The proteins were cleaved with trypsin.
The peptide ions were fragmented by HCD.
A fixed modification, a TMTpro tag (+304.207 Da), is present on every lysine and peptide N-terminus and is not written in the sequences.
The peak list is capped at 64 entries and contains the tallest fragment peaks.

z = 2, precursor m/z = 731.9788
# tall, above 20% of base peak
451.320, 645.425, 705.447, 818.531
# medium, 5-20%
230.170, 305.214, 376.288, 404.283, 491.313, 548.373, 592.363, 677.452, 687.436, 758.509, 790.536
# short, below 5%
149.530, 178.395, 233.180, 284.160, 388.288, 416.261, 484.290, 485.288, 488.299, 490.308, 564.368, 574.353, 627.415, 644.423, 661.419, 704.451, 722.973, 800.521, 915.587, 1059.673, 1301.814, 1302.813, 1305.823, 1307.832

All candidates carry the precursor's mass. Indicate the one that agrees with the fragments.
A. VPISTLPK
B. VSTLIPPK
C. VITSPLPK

It's B: VSTLIPPK. Count of matched b and y ions: 5 for A, 11 for B and 7 for C.

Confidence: 99%
Explained peaks: y1 +K at 451.320 | y2 +P at 548.373 | y3 +P at 645.425 | y4 +I at 758.509 | y7 +STL at 1059.673 | b1 +V at 404.283 | b2 +S at 491.313 | b3 +T at 592.363 | b4 +L at 705.447 | b5 +I at 818.531 | b6 +P at 915.587 | y3-H2O at 627.415 | b3-H2O at 574.353 | b4-H2O at 687.436 | b5-H2O at 800.521 | a1 at 376.288 | a3 at 564.368 | a4 at 677.452 | a5 at 790.536 | parent-H2O²⁺ at 722.973 | intact tag at 305.214